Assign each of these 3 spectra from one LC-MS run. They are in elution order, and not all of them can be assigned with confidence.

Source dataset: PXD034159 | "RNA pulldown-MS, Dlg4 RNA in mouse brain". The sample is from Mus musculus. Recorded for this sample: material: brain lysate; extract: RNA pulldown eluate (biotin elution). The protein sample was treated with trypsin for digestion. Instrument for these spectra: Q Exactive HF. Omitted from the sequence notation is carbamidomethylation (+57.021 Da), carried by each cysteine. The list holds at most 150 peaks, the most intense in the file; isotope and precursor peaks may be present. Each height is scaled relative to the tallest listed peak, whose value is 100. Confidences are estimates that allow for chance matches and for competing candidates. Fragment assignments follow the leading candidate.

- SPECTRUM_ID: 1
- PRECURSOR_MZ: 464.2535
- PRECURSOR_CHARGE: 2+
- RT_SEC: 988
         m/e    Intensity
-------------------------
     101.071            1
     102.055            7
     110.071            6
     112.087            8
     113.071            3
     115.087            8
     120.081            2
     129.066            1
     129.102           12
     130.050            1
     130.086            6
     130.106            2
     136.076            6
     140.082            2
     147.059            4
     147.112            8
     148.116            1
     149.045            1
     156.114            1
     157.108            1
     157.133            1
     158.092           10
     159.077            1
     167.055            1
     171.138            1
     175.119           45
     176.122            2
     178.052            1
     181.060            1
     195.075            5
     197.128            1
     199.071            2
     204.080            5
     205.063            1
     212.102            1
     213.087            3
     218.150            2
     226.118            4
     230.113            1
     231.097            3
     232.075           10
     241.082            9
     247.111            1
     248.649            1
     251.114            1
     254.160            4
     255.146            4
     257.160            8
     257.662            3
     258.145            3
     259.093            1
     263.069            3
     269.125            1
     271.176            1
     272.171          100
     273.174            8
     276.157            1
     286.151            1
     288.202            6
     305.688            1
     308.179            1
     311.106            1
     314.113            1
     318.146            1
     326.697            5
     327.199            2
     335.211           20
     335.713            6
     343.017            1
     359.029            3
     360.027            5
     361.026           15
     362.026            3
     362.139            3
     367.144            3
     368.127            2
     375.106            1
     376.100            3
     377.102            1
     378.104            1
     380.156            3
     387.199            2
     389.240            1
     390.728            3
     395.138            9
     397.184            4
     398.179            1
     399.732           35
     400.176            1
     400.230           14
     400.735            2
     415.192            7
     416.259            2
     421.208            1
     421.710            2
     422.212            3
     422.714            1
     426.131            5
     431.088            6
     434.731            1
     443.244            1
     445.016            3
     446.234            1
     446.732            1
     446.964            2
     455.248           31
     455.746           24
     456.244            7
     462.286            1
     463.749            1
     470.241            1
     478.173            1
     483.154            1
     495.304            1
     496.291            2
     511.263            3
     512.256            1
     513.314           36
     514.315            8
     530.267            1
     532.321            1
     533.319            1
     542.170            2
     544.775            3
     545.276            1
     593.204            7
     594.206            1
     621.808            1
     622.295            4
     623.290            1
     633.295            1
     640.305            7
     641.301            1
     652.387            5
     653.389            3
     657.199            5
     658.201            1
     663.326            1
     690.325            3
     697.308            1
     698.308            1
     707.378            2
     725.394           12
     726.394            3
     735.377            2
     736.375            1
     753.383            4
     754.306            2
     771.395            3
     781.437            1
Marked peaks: 101.071 = Q immonium, 102.055 = a1+, 112.087 = R-NH3 immonium, 157.108 = y1-H2O+, 158.092 = y1-NH3+, 175.119 = y1+, 176.122 = y1+ isotope, 248.649 = y4-NH3++, 257.160 = y4++, 257.662 = y4++ isotope, 269.125 = b2-NH3+, 271.176 = y2-NH3+, 286.151 = b2+, 288.202 = y2+, 387.199 = a3+, 390.728 = y6-H2O++, 397.184 = b3-H2O+, 399.732 = y6++, 400.230 = y6++ isotope, 400.735 = y6++ 2nd isotope, 415.192 = b3+, 416.259 = y3+, 455.248 = precursor-H2O++, 455.746 = precursor-H2O++ isotope, 456.244 = precursor-H2O++ 2nd isotope, 495.304 = y4-H2O+, 496.291 = y4-NH3+, 511.263 = REPQ internal, 513.314 = y4+, 514.315 = y4+ isotope, 622.295 = b5-H2O+, 640.305 = b5+, 725.394 = a6+, 726.394 = a6+ isotope, 735.377 = b6-H2O+, 736.375 = b6-H2O+ isotope, 753.383 = b6+, 781.437 = y6-NH3+
Assignment: EREPQIR
Assignment confidence: moderate
Close rivals: EREPIQR, very weak
The peaks leave doubt about the order of one residue pair.
Precursor neutral mass: 926.492 Da

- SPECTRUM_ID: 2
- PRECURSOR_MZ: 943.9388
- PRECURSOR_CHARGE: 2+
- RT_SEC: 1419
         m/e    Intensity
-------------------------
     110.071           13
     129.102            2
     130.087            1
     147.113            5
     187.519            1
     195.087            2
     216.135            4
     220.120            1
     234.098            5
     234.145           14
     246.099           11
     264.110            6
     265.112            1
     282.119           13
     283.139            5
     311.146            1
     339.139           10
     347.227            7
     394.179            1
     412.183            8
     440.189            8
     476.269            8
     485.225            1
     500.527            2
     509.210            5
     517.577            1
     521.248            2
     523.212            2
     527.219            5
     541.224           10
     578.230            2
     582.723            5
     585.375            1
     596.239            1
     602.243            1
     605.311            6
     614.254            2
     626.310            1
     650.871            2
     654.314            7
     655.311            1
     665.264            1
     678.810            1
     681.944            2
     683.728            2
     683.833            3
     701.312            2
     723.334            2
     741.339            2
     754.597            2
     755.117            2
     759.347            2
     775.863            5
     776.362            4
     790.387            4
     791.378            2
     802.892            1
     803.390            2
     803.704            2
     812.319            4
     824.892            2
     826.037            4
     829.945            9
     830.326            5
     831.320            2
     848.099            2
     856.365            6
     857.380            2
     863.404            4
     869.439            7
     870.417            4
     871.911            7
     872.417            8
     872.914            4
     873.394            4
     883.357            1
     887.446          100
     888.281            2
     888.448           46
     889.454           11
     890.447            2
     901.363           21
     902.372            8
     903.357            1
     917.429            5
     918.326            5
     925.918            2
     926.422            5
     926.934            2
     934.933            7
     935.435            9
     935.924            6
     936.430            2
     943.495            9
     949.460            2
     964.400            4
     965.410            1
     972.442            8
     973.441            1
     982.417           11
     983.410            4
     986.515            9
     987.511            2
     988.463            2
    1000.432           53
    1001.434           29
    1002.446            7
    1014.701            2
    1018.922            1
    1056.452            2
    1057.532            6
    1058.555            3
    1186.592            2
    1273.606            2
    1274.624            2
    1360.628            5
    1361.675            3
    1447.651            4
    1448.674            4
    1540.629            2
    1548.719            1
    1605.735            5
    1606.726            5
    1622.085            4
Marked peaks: 110.071 = H immonium, 129.102 = y1-H2O+, 130.087 = y1-NH3+, 147.113 = y1+, 195.087 = HG internal, 216.135 = y2-H2O+, 234.145 = y2+, 264.110 = b3-H2O+, 265.112 = b3-H2O+ isotope, 282.119 = b3+, 283.139 = PGQ internal, 311.146 = a4+, 339.139 = b4+, 347.227 = y3+, 412.183 = PGQE internal, 440.189 = b5+, 476.269 = y4+, 509.210 = b6-H2O+, 527.219 = b6+, 541.224 = PGQEE internal, 596.239 = b7-H2O+, 605.311 = y5+, 614.254 = b7+, 790.387 = y7+, 803.390 = y16++, 812.319 = b9-H2O+, 830.326 = b9+, 863.404 = y17-NH3++, 869.439 = y8-H2O+, 870.417 = y8-NH3+, 871.911 = y17++, 872.417 = y17++ isotope, 872.914 = y17++ 2nd isotope, 883.357 = b10-H2O+, 887.446 = y8+, 888.448 = y8+ isotope, 889.454 = y8+ 2nd isotope, 901.363 = b10+, 902.372 = b10+ isotope, 934.933 = precursor-H2O++, 935.435 = precursor-NH3++, 972.442 = a11+, 973.441 = a11+ isotope, 982.417 = b11-H2O+, 986.515 = y9+, 987.511 = y9+ isotope, 1000.432 = b11+, 1001.434 = b11+ isotope, 1002.446 = b11+ 2nd isotope, 1186.592 = y11+, 1273.606 = y12+, 1540.629 = b16+, 1548.719 = y15+, 1605.735 = y16+, 1606.726 = y16+ isotope
Assignment: GSHGTSSSEAVPGQEELSK
Assignment confidence: very strong
Mods: none
Protein match: Rab11 family-interacting protein 5 (Rab11fip5, Q8R361)
Position in protein: 390-408
Precursor neutral mass: 1885.863 Da
Order not fixed by the main ion series: G1-S2, G13-Q14

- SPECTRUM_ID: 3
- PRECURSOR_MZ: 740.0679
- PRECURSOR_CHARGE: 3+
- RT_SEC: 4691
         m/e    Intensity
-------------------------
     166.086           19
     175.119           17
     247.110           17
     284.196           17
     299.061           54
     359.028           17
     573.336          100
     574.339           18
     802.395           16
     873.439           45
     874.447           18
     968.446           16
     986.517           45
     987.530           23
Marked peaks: 175.119 = y1+, 247.110 = b2+, 573.336 = y5+, 574.339 = y5+ isotope, 802.395 = y7+, 873.439 = y8+, 874.447 = y8+ isotope, 986.517 = y9+
Assignment: VM(ox)QLFGLVNTLLANDPTSLR
Assignment confidence: strong
Mods: oxidation on M2
Protein match: Serine/threonine-protein kinase mTOR (Mtor, Q9JLN9)
Position in protein: 2198-2217
Precursor neutral mass: 2217.182 Da
Order not fixed by the main ion series: V1-M2, Q3-L11, N14-D15, P16-L19